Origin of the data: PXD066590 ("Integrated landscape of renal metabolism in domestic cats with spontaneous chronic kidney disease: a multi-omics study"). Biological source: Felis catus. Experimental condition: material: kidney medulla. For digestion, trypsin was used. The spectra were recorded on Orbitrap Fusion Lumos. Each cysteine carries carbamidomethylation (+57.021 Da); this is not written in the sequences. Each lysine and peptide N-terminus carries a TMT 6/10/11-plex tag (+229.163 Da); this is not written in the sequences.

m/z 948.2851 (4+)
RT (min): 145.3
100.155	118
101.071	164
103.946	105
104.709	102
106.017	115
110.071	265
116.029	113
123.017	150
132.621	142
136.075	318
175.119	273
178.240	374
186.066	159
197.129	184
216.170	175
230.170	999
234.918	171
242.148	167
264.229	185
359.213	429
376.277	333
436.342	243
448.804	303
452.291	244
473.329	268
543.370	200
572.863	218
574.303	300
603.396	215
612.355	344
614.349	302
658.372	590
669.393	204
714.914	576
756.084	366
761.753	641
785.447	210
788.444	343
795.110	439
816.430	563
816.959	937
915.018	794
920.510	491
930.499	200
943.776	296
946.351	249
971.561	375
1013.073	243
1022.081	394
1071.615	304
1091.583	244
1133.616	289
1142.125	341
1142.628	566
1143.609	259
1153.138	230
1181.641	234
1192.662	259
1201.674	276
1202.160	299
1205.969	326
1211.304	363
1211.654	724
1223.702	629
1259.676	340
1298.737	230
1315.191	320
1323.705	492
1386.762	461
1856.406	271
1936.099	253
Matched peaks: 230.170 (whole tag) | 816.959 (b10^2) | 915.018 (b12^2) | 1223.702 (y6) | 658.372 (b7^2) | 714.914 (b8^2) | 816.430 (y9-NH3^2) | 1386.762 (y7) | 359.213 (b1) | 1022.081 (b14^2) | 971.561 (b13^2) | 612.355 (y6^2) | 788.444 (b9^2) | 376.277 (y1) | 136.075 (imm. Y) | 1071.615 (b15^2) | 448.804 (y3^2) | 943.776 (parent-H2O^4) | 1013.073 (b14-H2O^2) | 1181.641 (y16^2) | 1153.138 (b16^2)
Proposed sequence: EPIMKEEIFGPVLTVYVYPDDKYK
Match confidence: confident
Formula: C168[13C]16H285N31[15N]4O47S
Error: -0.3 ppm
Share of listed intensity explained: 42%
Bond coverage: 14 of 23
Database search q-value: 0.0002
Protein's organism: Felis catus
Order taken from the database: P2-E7, P11-V12, P19-D21, K22-Y23